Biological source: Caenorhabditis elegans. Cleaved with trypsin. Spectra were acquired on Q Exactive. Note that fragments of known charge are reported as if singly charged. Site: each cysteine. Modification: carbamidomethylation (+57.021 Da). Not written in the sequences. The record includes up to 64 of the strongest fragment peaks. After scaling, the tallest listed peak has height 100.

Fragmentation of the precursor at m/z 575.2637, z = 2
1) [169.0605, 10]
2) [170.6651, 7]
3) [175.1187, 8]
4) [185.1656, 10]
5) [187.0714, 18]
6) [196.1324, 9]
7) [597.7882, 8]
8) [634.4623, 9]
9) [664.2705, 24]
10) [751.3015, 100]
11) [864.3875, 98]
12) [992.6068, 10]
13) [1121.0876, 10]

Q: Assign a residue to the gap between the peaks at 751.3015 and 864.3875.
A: The gap equals 113.0860 and corresponds to leucine or isoleucine (L/I), which has a residue mass of 113.0841.

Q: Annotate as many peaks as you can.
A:
b2-H2O	169.0605
y1	175.1187
b2	187.0714
y5	664.2705
y6	751.3015
y7	864.3875

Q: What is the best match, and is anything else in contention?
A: EGVLSDENMR
How sure: 0.99